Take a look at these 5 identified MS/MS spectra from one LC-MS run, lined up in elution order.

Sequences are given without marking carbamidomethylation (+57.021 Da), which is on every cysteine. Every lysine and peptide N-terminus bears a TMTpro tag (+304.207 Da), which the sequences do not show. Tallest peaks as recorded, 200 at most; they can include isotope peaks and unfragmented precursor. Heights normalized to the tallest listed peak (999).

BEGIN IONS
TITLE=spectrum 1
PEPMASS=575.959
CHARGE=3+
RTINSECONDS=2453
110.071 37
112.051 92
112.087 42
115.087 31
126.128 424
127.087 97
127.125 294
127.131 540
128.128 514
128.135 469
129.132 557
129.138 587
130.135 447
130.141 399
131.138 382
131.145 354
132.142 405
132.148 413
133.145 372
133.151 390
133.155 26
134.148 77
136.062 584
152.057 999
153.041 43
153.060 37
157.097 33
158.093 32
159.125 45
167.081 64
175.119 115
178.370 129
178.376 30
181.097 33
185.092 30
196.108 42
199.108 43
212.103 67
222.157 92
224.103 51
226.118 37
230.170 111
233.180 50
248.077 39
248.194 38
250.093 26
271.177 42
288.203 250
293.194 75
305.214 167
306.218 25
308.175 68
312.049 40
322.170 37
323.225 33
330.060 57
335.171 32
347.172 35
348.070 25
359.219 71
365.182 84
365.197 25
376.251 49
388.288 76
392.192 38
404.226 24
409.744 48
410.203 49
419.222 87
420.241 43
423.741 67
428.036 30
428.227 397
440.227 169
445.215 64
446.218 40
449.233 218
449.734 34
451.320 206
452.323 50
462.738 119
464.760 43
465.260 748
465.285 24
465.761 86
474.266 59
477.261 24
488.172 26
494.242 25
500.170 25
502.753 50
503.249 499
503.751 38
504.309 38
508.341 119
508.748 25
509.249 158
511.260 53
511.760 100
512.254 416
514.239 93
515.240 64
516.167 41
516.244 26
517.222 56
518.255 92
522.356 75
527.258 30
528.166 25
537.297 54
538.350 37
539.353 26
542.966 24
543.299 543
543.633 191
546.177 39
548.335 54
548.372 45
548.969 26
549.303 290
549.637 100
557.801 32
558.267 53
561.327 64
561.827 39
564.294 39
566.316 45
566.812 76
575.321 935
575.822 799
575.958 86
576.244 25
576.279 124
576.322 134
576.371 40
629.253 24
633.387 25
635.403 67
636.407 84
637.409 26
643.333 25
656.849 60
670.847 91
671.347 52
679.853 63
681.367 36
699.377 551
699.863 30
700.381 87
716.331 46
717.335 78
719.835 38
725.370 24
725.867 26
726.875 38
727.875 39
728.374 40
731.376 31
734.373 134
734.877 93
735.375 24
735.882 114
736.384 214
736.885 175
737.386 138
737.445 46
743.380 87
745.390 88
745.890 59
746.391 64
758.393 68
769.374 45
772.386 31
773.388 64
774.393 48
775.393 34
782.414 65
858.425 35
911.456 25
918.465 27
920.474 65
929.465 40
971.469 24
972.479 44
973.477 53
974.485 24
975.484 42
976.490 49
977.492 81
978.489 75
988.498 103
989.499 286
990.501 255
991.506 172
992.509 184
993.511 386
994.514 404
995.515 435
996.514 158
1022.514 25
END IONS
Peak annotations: immonium R-NH3 (112.087), tag reporter (126.128), tag reporter (127.125), tag reporter (127.131), tag reporter (128.128), tag reporter (128.135), tag reporter (129.132), tag reporter (129.138), tag reporter (130.135), tag reporter (130.141), tag reporter (131.138), tag reporter (131.145), tag reporter (132.142), tag reporter (132.148), tag reporter (133.145), tag reporter (133.151), tag reporter (133.155), tag reporter (134.148), y1-NH3 (158.093), y1 (175.119), y2-NH3 (271.177), y2 (288.203), tag ion (305.214), tag ion iso1 (306.218), b5 2+ (359.219), b1 (376.251), b6 2+ (423.741), b7-H3PO4 2+ (465.260), b7-H3PO4 2+ iso1 (465.761), y4 (474.266), b3 (504.309), precursor-H3PO4 3+ (543.299), precursor-H3PO4 3+ iso1 (543.633), b4 (561.327), precursor 3+ (575.958), b11-H3PO4 2+ (670.847), b11-H3PO4 2+ iso1 (671.347), y6-H2O (681.367), y6 (699.377), y6 iso1 (700.381), b11 2+ (719.835), y7-H3PO4 (782.414), y8-H3PO4 (911.456)
Call: AAGGRET[Phospho]PQGELR (99%)
Mods: phosphorylation on T7
Share of listed intensity explained: 40%
Bonds covered: 9 of 12

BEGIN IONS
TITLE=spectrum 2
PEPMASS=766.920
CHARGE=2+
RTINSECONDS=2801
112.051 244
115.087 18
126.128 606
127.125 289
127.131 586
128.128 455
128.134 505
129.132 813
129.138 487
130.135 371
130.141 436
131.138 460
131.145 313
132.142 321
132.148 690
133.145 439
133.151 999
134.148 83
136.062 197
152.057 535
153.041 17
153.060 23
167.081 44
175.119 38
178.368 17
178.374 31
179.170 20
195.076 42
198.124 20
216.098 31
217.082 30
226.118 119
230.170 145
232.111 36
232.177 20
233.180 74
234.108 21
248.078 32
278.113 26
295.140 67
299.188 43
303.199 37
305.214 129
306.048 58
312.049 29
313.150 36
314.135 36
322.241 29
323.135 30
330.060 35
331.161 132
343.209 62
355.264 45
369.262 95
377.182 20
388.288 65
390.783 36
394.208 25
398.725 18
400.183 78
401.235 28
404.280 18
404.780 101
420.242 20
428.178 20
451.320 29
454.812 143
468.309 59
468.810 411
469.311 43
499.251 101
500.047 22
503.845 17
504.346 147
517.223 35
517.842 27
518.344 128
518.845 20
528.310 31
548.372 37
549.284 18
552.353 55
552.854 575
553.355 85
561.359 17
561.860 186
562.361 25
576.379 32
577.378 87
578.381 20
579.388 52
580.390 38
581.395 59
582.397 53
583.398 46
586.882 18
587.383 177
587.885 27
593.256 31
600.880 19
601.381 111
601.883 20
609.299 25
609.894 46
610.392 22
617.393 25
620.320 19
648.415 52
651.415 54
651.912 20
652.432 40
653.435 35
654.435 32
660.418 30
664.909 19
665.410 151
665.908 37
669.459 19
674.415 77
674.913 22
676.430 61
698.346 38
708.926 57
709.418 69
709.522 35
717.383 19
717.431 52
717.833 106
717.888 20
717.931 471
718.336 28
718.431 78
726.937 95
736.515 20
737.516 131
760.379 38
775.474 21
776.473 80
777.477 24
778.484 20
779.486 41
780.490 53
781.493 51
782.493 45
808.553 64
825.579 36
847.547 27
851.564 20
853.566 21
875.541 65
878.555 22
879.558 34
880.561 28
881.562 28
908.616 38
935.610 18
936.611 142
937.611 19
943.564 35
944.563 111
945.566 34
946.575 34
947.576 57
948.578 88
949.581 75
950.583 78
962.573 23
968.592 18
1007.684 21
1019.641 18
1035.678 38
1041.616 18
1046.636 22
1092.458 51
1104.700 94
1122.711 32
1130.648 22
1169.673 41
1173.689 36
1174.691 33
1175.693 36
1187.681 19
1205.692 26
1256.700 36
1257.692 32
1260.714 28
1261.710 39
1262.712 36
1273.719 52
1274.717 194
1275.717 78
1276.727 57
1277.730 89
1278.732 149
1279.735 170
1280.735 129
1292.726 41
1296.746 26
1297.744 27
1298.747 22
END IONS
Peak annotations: tag reporter (126.128), tag reporter (127.125), tag reporter (127.131), tag reporter (128.128), tag reporter (128.134), tag reporter (129.132), tag reporter (129.138), tag reporter (130.135), tag reporter (130.141), tag reporter (131.138), tag reporter (131.145), tag reporter (132.142), tag reporter (132.148), tag reporter (133.145), tag reporter (133.151), tag reporter (134.148), y2-H2O (216.098), y2-NH3 (217.082), y2 (234.108), tag ion (305.214), y3-H2O (313.150), y3-NH3 (314.135), y3 (331.161), y4-H3PO4 (400.183), y5-H3PO4 (499.251), b4 2+ (518.344), b4 2+ iso1 (518.845), b5-H3PO4 2+ (552.854), b5-H3PO4 2+ iso1 (553.355), b6-H3PO4 2+ (601.381), b6-H3PO4 2+ iso1 (601.883), b7-H3PO4 2+ (665.410), b7-H3PO4 2+ iso1 (665.908), y7-H3PO4 (698.346), a1 (709.522), precursor-H3PO4 2+ (717.931), precursor-H3PO4 2+ iso1 (718.431), b1 (737.516), b2 (808.553), a3 (908.616), b3 (936.611), b3 iso1 (937.611), a4 (1007.684), b4 (1035.678), b5-H3PO4 (1104.700)
Call: KAQVS[Phospho]PQS (99%)
Mods: phosphorylation on S5
Share of listed intensity explained: 56%
Bonds covered: 6 of 7
Source protein: Serine/arginine repetitive matrix protein 1 (Srrm1, Q52KI8)

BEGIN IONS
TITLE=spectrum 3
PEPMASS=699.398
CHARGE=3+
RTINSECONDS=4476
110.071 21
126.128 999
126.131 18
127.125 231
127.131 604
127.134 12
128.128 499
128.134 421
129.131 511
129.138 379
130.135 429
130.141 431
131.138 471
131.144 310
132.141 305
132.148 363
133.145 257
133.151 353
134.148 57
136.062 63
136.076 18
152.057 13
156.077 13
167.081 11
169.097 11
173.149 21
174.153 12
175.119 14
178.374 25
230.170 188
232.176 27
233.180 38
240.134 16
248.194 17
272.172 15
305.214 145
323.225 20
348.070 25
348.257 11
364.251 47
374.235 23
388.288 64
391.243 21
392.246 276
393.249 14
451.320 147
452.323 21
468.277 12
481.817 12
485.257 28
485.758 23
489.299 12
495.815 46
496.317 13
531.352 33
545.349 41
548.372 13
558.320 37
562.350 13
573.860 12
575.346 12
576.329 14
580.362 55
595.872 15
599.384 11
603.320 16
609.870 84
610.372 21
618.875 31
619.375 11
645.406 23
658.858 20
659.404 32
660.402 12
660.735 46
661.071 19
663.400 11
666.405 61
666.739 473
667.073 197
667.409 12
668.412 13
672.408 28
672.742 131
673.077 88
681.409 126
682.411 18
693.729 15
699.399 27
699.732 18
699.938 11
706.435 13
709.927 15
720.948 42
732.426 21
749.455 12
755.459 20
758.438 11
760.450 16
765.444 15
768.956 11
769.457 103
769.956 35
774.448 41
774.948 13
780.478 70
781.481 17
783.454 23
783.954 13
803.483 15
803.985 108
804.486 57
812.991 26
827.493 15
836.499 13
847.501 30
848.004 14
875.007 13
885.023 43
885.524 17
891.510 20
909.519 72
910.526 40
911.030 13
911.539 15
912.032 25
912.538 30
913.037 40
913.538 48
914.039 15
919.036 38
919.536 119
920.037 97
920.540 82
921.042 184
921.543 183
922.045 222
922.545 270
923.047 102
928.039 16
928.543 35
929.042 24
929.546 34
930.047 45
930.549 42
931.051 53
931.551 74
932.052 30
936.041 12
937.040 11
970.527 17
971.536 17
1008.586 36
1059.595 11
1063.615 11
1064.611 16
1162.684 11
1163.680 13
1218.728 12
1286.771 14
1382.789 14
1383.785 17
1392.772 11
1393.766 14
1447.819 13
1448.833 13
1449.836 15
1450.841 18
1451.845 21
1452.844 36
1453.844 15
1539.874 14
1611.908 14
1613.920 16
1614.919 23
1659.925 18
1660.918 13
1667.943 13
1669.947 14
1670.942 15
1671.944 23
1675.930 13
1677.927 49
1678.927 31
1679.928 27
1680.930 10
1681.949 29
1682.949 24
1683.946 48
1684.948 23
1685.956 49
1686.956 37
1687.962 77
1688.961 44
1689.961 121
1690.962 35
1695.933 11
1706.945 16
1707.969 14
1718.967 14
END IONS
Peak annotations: tag reporter (126.128), tag reporter (126.131), tag reporter (127.125), tag reporter (127.131), tag reporter (127.134), tag reporter (128.128), tag reporter (128.134), tag reporter (129.131), tag reporter (129.138), tag reporter (130.135), tag reporter (130.141), tag reporter (131.138), tag reporter (131.144), tag reporter (132.141), tag reporter (132.148), tag reporter (133.145), tag reporter (133.151), tag reporter (134.148), tag ion (305.214), a1 (364.251), b1 (392.246), b1 iso1 (393.249), y1 (451.320), y1 iso1 (452.323), b2 (489.299), b4-H3PO4 2+ (495.815), b4-H3PO4 2+ iso1 (496.317), b5-H3PO4 2+ (545.349), b3-H3PO4 (558.320), y2-H2O (562.350), y2 (580.362), b6-H3PO4 2+ (609.870), b6-H3PO4 2+ iso1 (610.372), b6 2+ (658.858), b7-H3PO4 2+ (659.404), y3-H2O (663.400), precursor-H3PO4 3+ (666.739), precursor-H3PO4 3+ iso1 (667.073), precursor-H3PO4 3+ iso2 (667.409), y3 (681.409), y3 iso1 (682.411), precursor-NH3 3+ (693.729), precursor 3+ (699.399), precursor 3+ iso1 (699.732), b8-H3PO4 2+ (709.927), y7 2+ (720.948), y8-H3PO4 2+ (755.459), b9-H3PO4 2+ (774.448), b9-H3PO4 2+ iso1 (774.948), y4 (780.478), y4 iso1 (781.481), y9-H3PO4 2+ (803.985), y9-H3PO4 2+ iso1 (804.486), y5-H2O (891.510), y5 (909.519), y5 iso1 (910.526), y6 (1008.586), b6-H3PO4 (1218.728)
Call: SPS[Phospho]KVEVTEK (98%)
Mods: phosphorylation on S3
Share of listed intensity explained: 66%
Bonds covered: 9 of 9
Source protein: Phospholipid transfer protein C2CD2L (C2cd2l, Q80X80)

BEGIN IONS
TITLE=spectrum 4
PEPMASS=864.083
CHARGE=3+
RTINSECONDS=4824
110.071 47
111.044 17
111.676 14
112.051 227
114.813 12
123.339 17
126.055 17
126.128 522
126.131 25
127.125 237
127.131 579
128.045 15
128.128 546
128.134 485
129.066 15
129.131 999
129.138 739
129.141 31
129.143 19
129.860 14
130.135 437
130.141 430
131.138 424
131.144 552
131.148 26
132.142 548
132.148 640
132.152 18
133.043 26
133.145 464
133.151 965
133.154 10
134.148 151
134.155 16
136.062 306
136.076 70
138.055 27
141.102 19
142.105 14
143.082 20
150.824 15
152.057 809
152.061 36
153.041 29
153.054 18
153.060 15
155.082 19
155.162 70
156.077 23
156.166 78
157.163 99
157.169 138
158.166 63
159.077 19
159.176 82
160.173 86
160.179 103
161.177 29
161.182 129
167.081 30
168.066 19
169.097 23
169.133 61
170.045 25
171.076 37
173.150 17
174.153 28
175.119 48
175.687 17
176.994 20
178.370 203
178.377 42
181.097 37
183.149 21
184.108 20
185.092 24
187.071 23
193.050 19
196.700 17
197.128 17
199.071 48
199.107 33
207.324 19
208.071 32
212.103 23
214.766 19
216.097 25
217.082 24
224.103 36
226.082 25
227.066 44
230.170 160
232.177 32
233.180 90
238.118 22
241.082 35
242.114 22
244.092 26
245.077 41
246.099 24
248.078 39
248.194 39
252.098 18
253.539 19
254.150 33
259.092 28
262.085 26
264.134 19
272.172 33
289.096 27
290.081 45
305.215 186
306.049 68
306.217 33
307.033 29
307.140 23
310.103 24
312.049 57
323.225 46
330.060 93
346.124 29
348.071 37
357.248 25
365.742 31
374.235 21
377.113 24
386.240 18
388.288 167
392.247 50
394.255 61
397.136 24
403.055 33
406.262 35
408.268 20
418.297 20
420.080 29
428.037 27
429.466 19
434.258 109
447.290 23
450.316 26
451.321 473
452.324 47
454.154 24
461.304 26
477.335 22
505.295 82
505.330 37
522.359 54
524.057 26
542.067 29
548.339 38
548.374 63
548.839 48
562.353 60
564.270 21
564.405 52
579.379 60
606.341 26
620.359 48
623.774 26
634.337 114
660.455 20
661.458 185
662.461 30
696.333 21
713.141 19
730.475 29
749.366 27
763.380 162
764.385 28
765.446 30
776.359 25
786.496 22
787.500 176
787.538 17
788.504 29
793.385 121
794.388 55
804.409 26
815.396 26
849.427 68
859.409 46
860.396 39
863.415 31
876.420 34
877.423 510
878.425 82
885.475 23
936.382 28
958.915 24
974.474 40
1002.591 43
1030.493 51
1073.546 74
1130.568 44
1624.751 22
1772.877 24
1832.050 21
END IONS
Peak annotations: tag reporter (126.128), tag reporter (126.131), tag reporter (127.125), tag reporter (127.131), tag reporter (128.128), tag reporter (128.134), tag reporter (129.131), tag reporter (129.138), tag reporter (129.141), tag reporter (129.143), tag reporter (130.135), tag reporter (130.141), tag reporter (131.138), tag reporter (131.144), tag reporter (131.148), tag reporter (132.142), tag reporter (132.148), tag reporter (132.152), immonium C(cam) (133.043), tag reporter (133.145), tag reporter (133.151), tag reporter (133.154), tag reporter (134.148), tag reporter (134.155), int(PVG) (254.150), int(GAC) (289.096), tag ion (305.215), tag ion iso1 (306.217), y4-H3PO4 2+ (365.742), int(CES) (377.113), y5-H3PO4 2+ (394.255), a1 (406.262), b1 (434.258), y1 (451.321), y1 iso1 (452.324), b2 (505.295), y2 (564.405), a3 (606.341), b3 (634.337), y3 (661.458), y3 iso1 (662.461), y4-H3PO4 (730.475), b4 (763.380), b4 iso1 (764.385), y5-H3PO4 (787.500), y5-H3PO4 iso1 (788.504), a5 (849.427), b5-H2O (859.409), b5-NH3 (860.396), b5 (877.423), b5 iso1 (878.425), y5 (885.475), b6 (974.474), y7-H3PO4 (1002.591), b7 (1073.546), b8 (1130.568)
Call: EAEENPVGACESQGS[Phospho]PLK (99%)
Mods: phosphorylation on S15
Share of listed intensity explained: 64%
Bonds covered: 12 of 17
Source protein: SH3 and PX domain-containing protein 2A (Sh3pxd2a, O89032)

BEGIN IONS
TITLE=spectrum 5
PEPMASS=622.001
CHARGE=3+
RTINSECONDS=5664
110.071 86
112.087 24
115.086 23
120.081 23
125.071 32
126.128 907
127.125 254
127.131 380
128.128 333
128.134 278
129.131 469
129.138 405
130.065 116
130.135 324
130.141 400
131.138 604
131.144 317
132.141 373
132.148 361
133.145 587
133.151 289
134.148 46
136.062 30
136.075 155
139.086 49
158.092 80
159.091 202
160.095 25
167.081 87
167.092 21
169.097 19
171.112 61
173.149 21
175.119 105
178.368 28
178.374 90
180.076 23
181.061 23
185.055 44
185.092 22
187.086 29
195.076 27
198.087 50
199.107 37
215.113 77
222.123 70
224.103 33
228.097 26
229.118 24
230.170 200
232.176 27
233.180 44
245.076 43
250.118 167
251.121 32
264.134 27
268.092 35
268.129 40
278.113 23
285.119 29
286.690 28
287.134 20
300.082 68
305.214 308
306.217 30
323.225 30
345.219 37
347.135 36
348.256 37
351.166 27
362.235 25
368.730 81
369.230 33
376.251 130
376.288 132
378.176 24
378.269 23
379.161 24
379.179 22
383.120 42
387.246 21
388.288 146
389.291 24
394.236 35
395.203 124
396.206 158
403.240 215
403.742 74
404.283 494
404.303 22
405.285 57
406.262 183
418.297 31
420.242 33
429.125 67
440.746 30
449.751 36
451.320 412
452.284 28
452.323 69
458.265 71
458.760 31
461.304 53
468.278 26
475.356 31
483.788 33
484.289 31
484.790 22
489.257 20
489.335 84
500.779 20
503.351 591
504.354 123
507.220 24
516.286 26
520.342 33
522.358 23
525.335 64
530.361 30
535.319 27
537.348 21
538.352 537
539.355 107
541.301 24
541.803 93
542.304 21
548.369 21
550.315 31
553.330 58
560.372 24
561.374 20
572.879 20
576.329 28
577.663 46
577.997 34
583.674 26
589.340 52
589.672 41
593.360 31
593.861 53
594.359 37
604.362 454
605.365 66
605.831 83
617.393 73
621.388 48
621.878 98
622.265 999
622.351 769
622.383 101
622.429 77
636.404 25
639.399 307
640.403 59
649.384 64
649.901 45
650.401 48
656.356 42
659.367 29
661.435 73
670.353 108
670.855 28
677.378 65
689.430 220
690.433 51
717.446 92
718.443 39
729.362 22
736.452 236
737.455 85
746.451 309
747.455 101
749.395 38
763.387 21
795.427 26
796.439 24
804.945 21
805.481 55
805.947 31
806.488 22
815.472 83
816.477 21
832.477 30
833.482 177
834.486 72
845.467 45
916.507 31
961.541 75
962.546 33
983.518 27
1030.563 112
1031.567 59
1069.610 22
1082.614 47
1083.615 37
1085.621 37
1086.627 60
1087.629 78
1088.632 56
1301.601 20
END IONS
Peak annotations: tag reporter (126.128), tag reporter (127.125), tag reporter (127.131), tag reporter (128.128), tag reporter (128.134), tag reporter (129.131), tag reporter (129.138), tag reporter (130.135), tag reporter (130.141), tag reporter (131.138), tag reporter (131.144), tag reporter (132.141), tag reporter (132.148), tag reporter (133.145), tag reporter (133.151), tag reporter (134.148), immonium W (159.091), immonium W iso1 (160.095), int(PT-CO) (171.112), int(PT) (199.107), tag ion (305.214), tag ion iso1 (306.217), y4 2+ (368.730), y4 2+ iso1 (369.230), a1 (376.288), y5-H3PO4 2+ (403.240), y5-H3PO4 2+ iso1 (403.742), b1 (404.283), b1 iso1 (405.285), y1 (451.320), y1 iso1 (452.323), a2 (475.356), b2 (503.351), b2 iso1 (504.354), y2-H2O (520.342), y2 (538.352), y2 iso1 (539.355), precursor-H3PO4 3+ (589.340), precursor-H3PO4 3+ iso1 (589.672), y3-H2O (621.388), y3 (639.399), y3 iso1 (640.403), a3 (661.435), b3 (689.430), b3 iso1 (690.433), y4-H2O (718.443), y4 (736.452), y4 iso1 (737.455), b4 (746.451), b4 iso1 (747.455), y5-H3PO4 (805.481), y5-H3PO4 iso1 (806.488), b5-H2O (815.472), b5-H2O iso1 (816.477), b5 (833.482), b5 iso1 (834.486), b6 (961.541), b6 iso1 (962.546), b7-H3PO4 (1030.563), b7-H3PO4 iso1 (1031.567)
Call: VVWGSQS[Phospho]PTSK (99%)
Mods: phosphorylation on S7
Share of listed intensity explained: 58%
Bonds covered: 10 of 10
Source protein: Protein Shroom1 (Shroom1, Q5SX79)

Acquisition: The specimen is from Mus musculus. Mouse pancreas tissue from a KRAS G12D PanIN model was analysed to study the role of BCKDK and BCKDH complex loss in pancreatic neoplasia. Phosphopeptides were enriched and quantified with TMT 16-plex labelling. Experimental condition: material: pancreas tissue; extract: phosphopeptide enrichment (Fe-NTA). The proteins underwent trypsin digestion. Mass spectrometer: Orbitrap Fusion Lumos. Fragmentation method: HCD.